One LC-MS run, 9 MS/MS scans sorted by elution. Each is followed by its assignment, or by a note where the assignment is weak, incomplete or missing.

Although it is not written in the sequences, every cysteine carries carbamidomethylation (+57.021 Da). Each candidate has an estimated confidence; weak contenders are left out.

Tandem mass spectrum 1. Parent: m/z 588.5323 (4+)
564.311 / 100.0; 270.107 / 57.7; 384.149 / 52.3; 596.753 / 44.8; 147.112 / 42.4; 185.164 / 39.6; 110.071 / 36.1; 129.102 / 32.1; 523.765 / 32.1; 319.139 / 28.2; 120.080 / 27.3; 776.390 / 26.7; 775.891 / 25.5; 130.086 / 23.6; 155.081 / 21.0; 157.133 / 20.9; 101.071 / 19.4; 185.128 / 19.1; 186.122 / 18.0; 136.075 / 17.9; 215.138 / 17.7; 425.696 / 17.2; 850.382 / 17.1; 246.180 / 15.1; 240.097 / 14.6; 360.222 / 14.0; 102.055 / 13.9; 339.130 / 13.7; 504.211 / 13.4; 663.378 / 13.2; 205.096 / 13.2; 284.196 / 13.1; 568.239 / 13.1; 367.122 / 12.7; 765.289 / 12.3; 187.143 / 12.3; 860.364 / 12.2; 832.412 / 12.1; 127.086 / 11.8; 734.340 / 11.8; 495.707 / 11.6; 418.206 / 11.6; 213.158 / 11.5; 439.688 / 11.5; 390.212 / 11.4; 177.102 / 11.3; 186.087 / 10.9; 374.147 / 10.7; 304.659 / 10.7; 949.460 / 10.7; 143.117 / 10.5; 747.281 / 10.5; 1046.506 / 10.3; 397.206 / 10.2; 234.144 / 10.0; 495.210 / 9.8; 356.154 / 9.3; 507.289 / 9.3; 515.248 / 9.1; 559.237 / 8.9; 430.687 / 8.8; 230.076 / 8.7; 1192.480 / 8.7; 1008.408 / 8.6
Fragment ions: 147.112 is y1 +K, 246.180 is y2 +V, 360.222 is y3 +N, 507.289 is y4 +F, 564.311 is y5 +G, 663.378 is y6 +V, 949.460 is y9 +GDN, 1046.506 is y10 +P, 523.765 is y10 2+, 765.289 is b6, 439.688 is b7 2+ +L, 504.211 is b8 2+ +E, 568.239 is b9 2+ +Q, 1192.480 is b10 +G, 596.753 is b10 2+, 129.102 is y1-H2O, 130.086 is y1-NH3, 515.248 is y10-NH3 2+, 747.281 is b6-H2O, 374.147 is b6-H2O 2+, 860.364 is b7-H2O, 430.687 is b7-H2O 2+, 495.210 is b8-H2O 2+, 559.237 is b9-H2O 2+, 102.055 is a1, 127.086 is internal-PG-CO, 155.081 is internal-PG, 177.102 is internal-GF-CO, 186.087 is internal-QG, 187.143 is internal-TL-CO, 205.096 is internal-GF, 215.138 is internal-TL, 230.076 is internal-DN, 270.107 is internal-PGD, 319.139 is internal-GFN, 384.149 is internal-PGDN, 418.206 is internal-NVGF, 101.071 is immonium Q, 110.071 is immonium H, 120.080 is immonium F, 495.707 is b8-H2O 2+ M+1
ID: EMHHETLEQGLPGDNVGFNVK (high, 99%)
Precursor error: -0.5 ppm; Explained intensity: 70%; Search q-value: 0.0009; Specificity: one end was not made by the enzyme; Order not fixed by the main ion series: E1-T6, G13-N15

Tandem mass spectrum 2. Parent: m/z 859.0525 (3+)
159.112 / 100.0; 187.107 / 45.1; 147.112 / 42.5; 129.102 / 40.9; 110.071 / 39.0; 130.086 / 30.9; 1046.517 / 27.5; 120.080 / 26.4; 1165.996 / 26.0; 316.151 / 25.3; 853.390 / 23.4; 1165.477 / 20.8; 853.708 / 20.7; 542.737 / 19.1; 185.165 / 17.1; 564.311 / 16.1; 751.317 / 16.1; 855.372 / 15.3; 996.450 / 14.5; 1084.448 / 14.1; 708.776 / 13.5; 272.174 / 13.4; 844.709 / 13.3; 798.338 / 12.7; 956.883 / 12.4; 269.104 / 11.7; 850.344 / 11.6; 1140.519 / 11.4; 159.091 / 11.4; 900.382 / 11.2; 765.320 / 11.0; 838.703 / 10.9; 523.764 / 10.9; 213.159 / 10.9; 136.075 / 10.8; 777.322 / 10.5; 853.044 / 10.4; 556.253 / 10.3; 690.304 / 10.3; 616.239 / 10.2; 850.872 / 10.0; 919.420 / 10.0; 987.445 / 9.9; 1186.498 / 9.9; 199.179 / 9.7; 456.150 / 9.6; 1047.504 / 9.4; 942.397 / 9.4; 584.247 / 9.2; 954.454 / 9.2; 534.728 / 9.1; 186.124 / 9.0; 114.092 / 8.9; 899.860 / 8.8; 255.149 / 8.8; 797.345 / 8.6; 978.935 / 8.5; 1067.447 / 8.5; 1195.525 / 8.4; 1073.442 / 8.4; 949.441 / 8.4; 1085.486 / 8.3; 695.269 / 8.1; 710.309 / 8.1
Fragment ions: 147.112 is y1 +K, 564.311 is y5, 1046.517 is y10, 523.764 is y10 2+, 996.450 is y18 2+, 187.107 is b2 +SV, 316.151 is b3 +E, 584.247 is b5 +MH, 850.344 is b7 +HE, 616.239 is b10 2+ +TLE[Cation:Ca], 708.776 is b12 2+ +QG, 765.320 is b13 2+ +L, 899.860 is b16 2+ +PGD, 956.883 is b17 2+ +N, 1165.477 is b21 2+, 129.102 is y1-H2O, 130.086 is y1-NH3, 919.420 is y17-NH3 2+, 987.445 is y18-H2O 2+, 1186.498 is y21-NH3 2+, 159.112 is a2, 556.253 is a5, 853.044 is prec-H2O 3+, 853.390 is prec-NH3 3+, 269.104 is internal-MH, 110.071 is immonium H, 120.080 is immonium F
ID: SVEMHHETLEQGLPGDNVGFNVK plus a calcium ion in place of two protons (+37.947 Da), site not determined (fairly high, 90%)

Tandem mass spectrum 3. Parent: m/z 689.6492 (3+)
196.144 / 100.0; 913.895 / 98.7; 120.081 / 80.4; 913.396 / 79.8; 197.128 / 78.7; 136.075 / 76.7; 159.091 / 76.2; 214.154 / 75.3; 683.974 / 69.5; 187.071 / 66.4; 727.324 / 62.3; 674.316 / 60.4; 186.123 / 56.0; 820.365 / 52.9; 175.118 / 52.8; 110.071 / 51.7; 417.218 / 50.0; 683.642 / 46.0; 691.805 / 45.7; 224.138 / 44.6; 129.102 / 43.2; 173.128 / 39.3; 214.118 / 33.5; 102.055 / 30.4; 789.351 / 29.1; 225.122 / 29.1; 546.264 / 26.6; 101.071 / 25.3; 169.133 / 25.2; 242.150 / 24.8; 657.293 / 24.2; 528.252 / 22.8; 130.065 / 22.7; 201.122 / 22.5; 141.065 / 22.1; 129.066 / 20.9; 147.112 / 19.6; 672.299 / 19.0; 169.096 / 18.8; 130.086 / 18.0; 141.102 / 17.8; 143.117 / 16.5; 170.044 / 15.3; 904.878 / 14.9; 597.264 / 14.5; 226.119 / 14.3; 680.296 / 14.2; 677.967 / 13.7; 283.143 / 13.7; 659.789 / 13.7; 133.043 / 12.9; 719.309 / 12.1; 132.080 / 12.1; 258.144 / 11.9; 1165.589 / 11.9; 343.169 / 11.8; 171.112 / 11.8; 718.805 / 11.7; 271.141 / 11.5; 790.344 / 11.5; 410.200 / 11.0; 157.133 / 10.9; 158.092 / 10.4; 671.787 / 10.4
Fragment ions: 175.118 is y1 +R, 417.218 is y4 +GNA, 546.264 is y5 +E, 674.316 is y6 +Q, 691.805 is y12 2+, 727.324 is y13 2+ +A, 820.365 is y14 2+ +W, 913.396 is y16 2+ +GE, 242.150 is b2 +QL, 158.092 is y1-NH3, 343.169 is y3-NH3, 528.252 is y5-H2O, 657.293 is y6-NH3, 718.805 is y13-NH3 2+, 904.878 is y16-NH3 2+, 224.138 is b2-H2O, 225.122 is b2-NH3, 410.200 is b4-H2O, 597.264 is b5-NH3, 101.071 is a1, 214.154 is a2, 683.642 is prec-H2O 3+, 683.974 is prec-NH3 3+, 129.066 is internal-AG, 143.117 is internal-LG-CO, 171.112 is internal-LG, 187.071 is internal-GE, 102.055 is immonium E, 133.043 is immonium C(cam), 159.091 is immonium W, 719.309 is y13-NH3 2+ M+1, 913.895 is y16 2+ M+1
ID: QLGEWAGLCQLDQEGNAR + a sodium ion in place of a proton (+21.982 Da) (site open) (low, 40%)

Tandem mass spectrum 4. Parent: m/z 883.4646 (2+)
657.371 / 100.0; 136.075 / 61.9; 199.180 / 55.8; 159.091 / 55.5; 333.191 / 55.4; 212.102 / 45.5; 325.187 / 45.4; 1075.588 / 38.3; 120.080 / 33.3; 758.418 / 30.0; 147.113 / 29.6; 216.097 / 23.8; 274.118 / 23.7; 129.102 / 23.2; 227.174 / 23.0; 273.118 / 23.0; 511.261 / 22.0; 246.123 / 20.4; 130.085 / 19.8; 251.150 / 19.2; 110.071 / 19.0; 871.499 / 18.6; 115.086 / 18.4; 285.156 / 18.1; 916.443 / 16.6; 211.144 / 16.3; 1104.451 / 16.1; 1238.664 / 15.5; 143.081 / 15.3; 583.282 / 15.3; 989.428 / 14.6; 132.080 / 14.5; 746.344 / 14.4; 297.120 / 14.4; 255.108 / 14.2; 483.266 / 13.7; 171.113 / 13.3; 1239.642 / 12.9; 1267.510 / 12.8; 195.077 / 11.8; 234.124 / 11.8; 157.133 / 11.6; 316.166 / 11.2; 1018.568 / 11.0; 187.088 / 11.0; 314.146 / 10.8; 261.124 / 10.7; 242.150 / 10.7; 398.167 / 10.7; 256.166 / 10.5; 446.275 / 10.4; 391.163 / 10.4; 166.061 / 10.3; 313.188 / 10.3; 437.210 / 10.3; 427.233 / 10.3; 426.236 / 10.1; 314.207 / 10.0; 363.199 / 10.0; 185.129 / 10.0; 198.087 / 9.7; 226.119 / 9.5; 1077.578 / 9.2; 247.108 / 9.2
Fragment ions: 147.113 is y1 +K, 333.191 is y2 +W, 446.275 is y3 +L, 657.371 is y5 +PN, 758.418 is y6 +T, 871.499 is y7 +L, 1018.568 is y8 +F, 1075.588 is y9 +G, 1238.664 is y10 +Y, 143.081 is b2 +AA, 256.166 is b3 +I, 313.188 is b4 +G, 427.233 is b5 +N, 129.102 is y1-H2O, 130.085 is y1-NH3, 316.166 is y2-NH3, 115.086 is a2, 157.133 is internal-AI-CO, 171.113 is internal-IG, 185.129 is internal-AI, 198.087 is internal-NT-H2O, 212.102 is internal-PN, 216.097 is internal-NT, 242.150 is internal-AIG, 255.108 is internal-GNT-H2O, 273.118 is internal-GNT, 285.156 is internal-IGN, 325.187 is internal-PNL, 426.236 is internal-LTPN, 120.080 is immonium F, 136.075 is immonium Y, 159.091 is immonium W
ID: AAIGNTYGFLTPNLWK (high, 99%)
Precursor error: -3.0 ppm; Explained intensity: 62%; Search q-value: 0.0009; From protein: Small ribosomal subunit protein uS5 (DASC09_004760, A0AAV5QEY5); Residues: 208-223; Specificity: one end was not made by the enzyme; Order not fixed by the main ion series: P12-N13

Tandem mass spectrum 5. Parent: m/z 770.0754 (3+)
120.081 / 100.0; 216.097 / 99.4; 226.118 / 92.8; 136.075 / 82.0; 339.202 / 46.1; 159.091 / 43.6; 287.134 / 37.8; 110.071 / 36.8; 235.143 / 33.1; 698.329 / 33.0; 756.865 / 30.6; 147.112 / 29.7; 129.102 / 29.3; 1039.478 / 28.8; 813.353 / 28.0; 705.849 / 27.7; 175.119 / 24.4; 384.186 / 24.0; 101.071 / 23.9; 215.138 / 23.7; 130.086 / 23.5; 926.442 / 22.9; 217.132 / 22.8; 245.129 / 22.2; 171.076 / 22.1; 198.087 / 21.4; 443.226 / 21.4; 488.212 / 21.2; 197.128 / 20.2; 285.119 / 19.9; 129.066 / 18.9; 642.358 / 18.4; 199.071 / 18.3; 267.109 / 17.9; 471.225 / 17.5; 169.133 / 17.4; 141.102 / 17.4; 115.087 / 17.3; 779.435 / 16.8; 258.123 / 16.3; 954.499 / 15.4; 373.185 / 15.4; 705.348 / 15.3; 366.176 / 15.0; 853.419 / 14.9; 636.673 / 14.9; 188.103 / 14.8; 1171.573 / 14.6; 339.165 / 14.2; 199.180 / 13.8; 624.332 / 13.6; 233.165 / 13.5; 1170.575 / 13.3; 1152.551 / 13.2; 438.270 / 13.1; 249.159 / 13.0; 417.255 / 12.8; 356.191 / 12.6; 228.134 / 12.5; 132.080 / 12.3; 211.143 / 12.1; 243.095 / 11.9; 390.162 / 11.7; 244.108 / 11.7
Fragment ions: 175.119 is y1 +R, 698.329 is y8, 813.353 is y9 +N[Deamidated], 926.442 is y10 +L, 642.358 is b11 2+, 373.185 is internal-PFQ, 101.071 is immonium Q, 110.071 is immonium H, 120.081 is immonium F, 136.075 is immonium Y
ID: KPYVLPVPFQNVLN[Deamidated]GGSHAGGR (low, 50%)

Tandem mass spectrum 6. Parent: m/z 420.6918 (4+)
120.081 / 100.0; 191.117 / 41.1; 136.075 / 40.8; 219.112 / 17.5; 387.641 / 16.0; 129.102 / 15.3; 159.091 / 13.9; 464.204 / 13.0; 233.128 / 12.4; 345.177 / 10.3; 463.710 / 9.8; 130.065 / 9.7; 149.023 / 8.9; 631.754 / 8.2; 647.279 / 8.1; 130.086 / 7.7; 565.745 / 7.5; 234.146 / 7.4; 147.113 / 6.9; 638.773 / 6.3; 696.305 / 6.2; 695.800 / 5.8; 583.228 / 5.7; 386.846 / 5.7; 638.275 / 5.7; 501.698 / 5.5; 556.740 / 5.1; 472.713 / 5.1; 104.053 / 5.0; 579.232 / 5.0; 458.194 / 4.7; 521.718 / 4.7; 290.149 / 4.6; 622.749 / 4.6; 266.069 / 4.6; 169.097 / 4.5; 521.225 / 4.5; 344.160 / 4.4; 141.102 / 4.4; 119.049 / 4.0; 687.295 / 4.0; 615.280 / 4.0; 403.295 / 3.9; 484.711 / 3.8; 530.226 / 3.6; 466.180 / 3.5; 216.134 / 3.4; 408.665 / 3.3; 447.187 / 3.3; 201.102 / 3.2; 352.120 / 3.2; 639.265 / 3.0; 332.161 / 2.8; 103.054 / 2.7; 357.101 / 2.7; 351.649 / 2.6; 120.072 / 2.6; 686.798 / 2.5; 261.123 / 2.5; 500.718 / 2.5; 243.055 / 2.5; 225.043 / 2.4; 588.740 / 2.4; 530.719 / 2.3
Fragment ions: 147.113 is y1 +K, 234.146 is y2 +S, 530.226 is y8 2+, 565.745 is y9 2+ +A, 647.279 is y10 2+ +Y, 695.800 is y11 2+ +P, 219.112 is b2 +AF, 290.149 is b3 +A, 129.102 is y1-H2O, 130.086 is y1-NH3, 216.134 is y2-H2O, 345.177 is y3-H2O, 521.225 is y8-H2O 2+, 521.718 is y8-NH3 2+, 556.740 is y9-H2O 2+, 638.275 is y10-H2O 2+, 638.773 is y10-NH3 2+, 686.798 is y11-H2O 2+, 687.295 is y11-NH3 2+, 201.102 is b2-H2O, 191.117 is a2, 141.102 is internal-AP-CO, 169.097 is internal-AP, 233.128 is internal-PY-CO, 261.123 is internal-PY, 332.161 is internal-APY, 104.053 is immonium M, 120.081 is immonium F, 136.075 is immonium Y, 159.091 is immonium W, 696.305 is y11 2+ M+1
ID: AFAPYADLIWMESK plus a calcium ion in place of two protons (+37.947 Da), site not determined (fairly high, 90%)
From protein: Isocitrate lyase (DASC09_003340, A0AAV5QE71); Residues: 391-404

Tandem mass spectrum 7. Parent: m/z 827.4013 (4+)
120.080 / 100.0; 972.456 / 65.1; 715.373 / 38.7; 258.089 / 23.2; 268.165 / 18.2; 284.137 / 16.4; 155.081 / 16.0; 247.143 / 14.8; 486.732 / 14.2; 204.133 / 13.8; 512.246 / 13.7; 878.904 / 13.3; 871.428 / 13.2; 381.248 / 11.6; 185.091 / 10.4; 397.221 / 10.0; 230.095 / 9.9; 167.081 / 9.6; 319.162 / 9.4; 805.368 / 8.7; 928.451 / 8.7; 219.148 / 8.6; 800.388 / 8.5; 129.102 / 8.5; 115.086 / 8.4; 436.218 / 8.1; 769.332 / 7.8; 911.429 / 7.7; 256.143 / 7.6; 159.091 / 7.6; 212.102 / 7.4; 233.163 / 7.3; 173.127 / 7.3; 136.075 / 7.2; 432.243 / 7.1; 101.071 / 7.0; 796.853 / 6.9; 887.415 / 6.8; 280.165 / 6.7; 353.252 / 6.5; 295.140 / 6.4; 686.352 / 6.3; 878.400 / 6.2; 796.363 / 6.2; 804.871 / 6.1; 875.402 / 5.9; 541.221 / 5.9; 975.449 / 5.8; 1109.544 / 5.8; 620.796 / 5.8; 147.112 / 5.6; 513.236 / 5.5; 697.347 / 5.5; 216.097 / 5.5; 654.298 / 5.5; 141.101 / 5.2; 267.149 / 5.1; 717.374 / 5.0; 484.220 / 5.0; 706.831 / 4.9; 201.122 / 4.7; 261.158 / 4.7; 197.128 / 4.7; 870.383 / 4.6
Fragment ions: 147.112 is y1 +K, 204.133 is y2 +G, 319.162 is y3 +D, 432.243 is y4 +L, 715.373 is y6 +PW, 875.402 is y7 +C, 972.456 is y8 +P, 486.732 is y8 2+, 155.081 is b2 +PG, 268.165 is b3 +L, 381.248 is b4 +L, 686.352 is b7 +SM[Oxidation]A, 800.388 is b8 +N, 871.428 is b9 +A, 928.451 is b10 +G, 129.102 is y1-H2O, 911.429 is b10-NH3, 353.252 is a4, 173.127 is internal-LS-CO, 197.128 is internal-VP, 201.122 is internal-LS, 212.102 is internal-PN, 216.097 is internal-NT, 230.095 is internal-PC-CO, 233.163 is internal-FI-CO, 256.143 is internal-PW-CO, 258.089 is internal-PC, 261.158 is internal-FI, 284.137 is internal-PW, 397.221 is internal-PWL, 512.246 is internal-PWLD, 541.221 is internal-PCPW, 769.332 is internal-PCPWLD, 101.071 is immonium Q, 120.080 is immonium F, 159.091 is immonium W
ID: PGLLSM[Oxidation]ANAGPNTNGSQFFITTVPCPWLDGK (fairly high, 90%)
Precursor error: -2.7 ppm; Explained intensity: 72%; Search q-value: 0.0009; From protein: Peptidyl-prolyl cis-trans isomerase (DASC09_021490, A0AAV5QJB2); Residues: 93-123; Order not fixed by the main ion series: P1-G2, S5-A7, P11-V23, P26-W27

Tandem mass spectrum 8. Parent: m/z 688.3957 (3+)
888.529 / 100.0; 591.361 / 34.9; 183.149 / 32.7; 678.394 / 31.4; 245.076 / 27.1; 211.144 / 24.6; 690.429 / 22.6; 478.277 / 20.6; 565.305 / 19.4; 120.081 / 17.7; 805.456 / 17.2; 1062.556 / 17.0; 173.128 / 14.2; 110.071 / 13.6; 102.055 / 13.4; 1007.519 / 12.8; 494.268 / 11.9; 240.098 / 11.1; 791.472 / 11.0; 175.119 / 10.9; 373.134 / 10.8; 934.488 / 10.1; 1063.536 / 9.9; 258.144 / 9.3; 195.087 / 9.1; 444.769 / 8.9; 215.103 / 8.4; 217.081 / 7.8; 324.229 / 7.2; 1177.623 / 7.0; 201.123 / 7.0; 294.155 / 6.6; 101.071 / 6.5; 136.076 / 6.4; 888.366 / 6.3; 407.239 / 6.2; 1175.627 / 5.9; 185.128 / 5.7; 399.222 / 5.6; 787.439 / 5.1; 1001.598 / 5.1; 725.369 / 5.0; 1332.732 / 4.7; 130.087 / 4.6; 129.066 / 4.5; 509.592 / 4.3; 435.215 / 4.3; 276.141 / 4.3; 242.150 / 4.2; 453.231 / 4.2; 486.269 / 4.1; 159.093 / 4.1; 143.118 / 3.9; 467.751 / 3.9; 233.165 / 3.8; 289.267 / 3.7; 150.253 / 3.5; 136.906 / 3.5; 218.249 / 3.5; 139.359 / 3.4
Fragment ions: no assignments
ID: no reliable match

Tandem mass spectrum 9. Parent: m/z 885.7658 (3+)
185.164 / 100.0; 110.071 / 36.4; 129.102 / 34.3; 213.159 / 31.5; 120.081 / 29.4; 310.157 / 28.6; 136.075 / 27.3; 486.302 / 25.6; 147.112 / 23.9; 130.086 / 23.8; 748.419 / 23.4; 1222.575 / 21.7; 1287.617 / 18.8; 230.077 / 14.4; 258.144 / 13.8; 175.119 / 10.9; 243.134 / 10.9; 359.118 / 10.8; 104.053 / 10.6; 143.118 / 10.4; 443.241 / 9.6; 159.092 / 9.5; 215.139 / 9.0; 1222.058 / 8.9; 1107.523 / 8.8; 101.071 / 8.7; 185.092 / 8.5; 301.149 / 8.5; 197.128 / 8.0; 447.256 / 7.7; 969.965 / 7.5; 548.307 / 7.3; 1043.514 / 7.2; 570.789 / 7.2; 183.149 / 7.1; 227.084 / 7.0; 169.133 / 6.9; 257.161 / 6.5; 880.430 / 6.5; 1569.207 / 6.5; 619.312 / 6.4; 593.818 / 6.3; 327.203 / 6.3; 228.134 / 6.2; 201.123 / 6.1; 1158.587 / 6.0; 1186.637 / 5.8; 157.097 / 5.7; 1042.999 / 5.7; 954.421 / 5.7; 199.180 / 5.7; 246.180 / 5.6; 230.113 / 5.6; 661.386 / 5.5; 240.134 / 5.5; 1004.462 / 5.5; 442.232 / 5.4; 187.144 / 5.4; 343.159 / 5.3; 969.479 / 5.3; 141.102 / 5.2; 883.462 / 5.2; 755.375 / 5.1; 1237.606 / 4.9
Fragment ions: 147.112 is y1 +K, 447.256 is y4 +ATQ, 548.307 is y5 +T, 661.386 is y6 +I, 748.419 is y7 +S, 443.241 is y8 2+ +H, 1186.637 is y11 +TTV, 593.818 is y11 2+, 969.479 is y18 2+, 1042.999 is y19 2+ +F, 1107.523 is y20 2+ +E, 1222.058 is y22 2+ +ND, 213.159 is b2 +VI, 327.203 is b3 +N, 442.232 is b4 +D, 129.102 is y1-H2O, 130.086 is y1-NH3, 257.161 is y2-H2O, 258.144 is y2-NH3, 185.164 is a2, 187.144 is internal-IT-CO, 197.128 is internal-IT-H2O, 201.123 is internal-TV, 215.139 is internal-IT, 228.134 is internal-IN, 230.077 is internal-ND, 230.113 is internal-TQ, 301.149 is internal-ATQ, 343.159 is internal-IND, 359.118 is internal-NDE, 101.071 is immonium Q, 104.053 is immonium M, 110.071 is immonium H, 120.081 is immonium F
ID: VINDEFGIEEGLMTTVHSITATQK plus a sodium ion in place of a proton (+21.982 Da), site not determined (fairly high, 90%)
From protein: Glyceraldehyde-3-phosphate dehydrogenase (DASC09_001690, A0AAV5QDP2); Residues: 160-183

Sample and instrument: The sample is from Saccharomycopsis capsularis. Sample conditions: strain: CBS5638; material: cells; time: 3 days (vegetative growth); medium: YPD agar. Digest: trypsin. Fragmentation was carried out by HCD, with Q Exactive as the instrument.